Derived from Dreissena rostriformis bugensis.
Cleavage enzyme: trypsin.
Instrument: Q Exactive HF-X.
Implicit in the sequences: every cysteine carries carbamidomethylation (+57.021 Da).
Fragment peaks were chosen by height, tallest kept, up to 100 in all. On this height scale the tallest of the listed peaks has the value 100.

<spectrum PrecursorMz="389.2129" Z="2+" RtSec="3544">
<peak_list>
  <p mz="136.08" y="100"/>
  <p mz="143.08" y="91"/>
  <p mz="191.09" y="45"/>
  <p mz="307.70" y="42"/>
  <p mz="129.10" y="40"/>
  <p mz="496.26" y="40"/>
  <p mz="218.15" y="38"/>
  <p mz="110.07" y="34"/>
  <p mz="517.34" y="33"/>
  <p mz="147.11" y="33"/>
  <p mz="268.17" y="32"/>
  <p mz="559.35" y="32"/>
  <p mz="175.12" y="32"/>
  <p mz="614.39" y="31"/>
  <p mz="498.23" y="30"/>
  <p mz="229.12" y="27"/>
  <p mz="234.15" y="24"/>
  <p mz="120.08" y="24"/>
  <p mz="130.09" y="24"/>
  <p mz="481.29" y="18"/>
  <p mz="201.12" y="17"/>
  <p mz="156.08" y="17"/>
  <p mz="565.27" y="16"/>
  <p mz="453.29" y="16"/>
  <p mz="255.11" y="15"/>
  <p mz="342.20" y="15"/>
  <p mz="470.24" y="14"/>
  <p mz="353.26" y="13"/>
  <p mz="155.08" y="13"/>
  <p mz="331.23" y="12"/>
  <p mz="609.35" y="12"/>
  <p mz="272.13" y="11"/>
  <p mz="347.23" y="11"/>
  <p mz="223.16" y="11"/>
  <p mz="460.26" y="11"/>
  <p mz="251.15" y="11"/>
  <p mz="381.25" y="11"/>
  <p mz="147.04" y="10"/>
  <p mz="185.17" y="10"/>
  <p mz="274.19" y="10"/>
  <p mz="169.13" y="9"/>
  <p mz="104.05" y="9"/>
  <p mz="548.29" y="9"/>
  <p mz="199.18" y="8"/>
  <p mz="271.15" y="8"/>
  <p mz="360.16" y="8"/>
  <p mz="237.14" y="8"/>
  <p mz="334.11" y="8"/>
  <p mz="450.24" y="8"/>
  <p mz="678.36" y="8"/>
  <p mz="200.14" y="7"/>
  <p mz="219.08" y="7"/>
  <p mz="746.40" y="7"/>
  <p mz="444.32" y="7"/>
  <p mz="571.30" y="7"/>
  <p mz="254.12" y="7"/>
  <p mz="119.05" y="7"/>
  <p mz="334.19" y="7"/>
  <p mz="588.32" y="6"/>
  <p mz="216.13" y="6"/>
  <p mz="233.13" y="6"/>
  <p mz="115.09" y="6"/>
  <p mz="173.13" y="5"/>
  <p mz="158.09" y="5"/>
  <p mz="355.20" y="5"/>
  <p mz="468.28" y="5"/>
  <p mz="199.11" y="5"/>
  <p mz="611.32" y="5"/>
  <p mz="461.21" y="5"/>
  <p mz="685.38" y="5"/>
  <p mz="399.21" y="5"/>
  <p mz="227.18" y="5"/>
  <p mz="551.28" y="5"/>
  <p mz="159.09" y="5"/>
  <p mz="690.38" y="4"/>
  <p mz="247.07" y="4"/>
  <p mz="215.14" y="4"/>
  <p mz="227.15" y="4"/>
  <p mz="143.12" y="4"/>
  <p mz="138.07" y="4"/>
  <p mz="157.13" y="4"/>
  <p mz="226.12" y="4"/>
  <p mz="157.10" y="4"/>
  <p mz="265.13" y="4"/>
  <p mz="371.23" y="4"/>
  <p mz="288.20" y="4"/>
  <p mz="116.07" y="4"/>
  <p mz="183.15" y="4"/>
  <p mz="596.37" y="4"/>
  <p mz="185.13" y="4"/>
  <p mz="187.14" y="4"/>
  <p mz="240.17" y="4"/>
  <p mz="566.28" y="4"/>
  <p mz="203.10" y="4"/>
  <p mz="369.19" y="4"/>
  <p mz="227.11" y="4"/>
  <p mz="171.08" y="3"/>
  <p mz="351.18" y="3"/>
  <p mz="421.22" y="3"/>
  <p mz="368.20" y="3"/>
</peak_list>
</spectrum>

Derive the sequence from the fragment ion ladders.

Since the precursor at m/z 389.2129 has charge 2+, its neutral mass is 776.411 Da.

From a start of water plus a proton (19.018), the y ions read from the C-terminal end:
y1 147.11: +128.09 = K
y2 218.15: +71.04 = A
y3 331.23: +113.08 = L/I
y4 444.32: +113.09 = L/I
y5 559.35: +115.03 = D
y6 690.38: +131.03 = M
Beyond the last y ion, up to the whole peptide (MH+): 87.04 = S

b series (read from the N-terminus; start 1.007, a proton):
b2 219.08: +218.07 = possibly A + M(+15.99), or M + S (order not shown)
b3 334.11: +115.03 = D

matched_peptide = SMDLIAK; calculated_mass = 776.410 Da. The ladders do not distinguish L from I.

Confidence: 99%
Identified fragments: a2 191.09, y1-H2O 129.10, y2 218.15, y1 147.11, y5 559.35, y1-NH3 130.09, y2-NH3 201.12, y3 331.23, immonium M 104.05, b3 334.11, y2-H2O 200.14, b2 219.08, y4 444.32, y6 690.38